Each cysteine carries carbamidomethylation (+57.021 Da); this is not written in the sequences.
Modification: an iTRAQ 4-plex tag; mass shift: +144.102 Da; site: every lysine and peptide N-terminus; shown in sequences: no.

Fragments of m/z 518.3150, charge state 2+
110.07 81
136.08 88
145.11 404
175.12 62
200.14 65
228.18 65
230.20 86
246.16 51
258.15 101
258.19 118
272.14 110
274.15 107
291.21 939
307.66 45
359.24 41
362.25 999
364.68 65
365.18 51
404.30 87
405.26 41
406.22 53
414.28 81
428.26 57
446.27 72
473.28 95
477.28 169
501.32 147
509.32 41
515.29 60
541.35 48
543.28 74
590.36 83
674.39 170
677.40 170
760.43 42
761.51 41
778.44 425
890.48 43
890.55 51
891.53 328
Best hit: ITSLDAK
Confidence: 99%
Modifications: only the fixed ones | Molecular formula: C40[13C]6H82N10[15N]2O14 | Calculated mass: 1034.6215 Da | Error: -5.9 ppm | Share of listed intensity explained: 66% | Source protein: Bifunctional glutamate/proline--tRNA ligase (Eprs1, Q8CGC7) | Residues: 587-593 | Organism: Mus musculus | Stretches of unproven order: none
Explained peaks: 291.21 (y1+), 362.25 (y2+), 477.28 (y3+), 590.36 (y4+), 677.40 (y5+), 778.44 (y6+), 258.19 (b1+), 359.24 (b2+), 446.27 (b3+), 674.39 (b5+), 760.43 (y6-H2O+), 428.26 (b3-H2O+), 541.35 (b4-H2O+), 230.20 (a1+), 509.32 (precursor-H2O++), 145.11 (intact tag)

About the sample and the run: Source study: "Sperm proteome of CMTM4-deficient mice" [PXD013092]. The sample comes from Mus musculus. For digestion, trypsin was used. The peptides were measured on Q Exactive.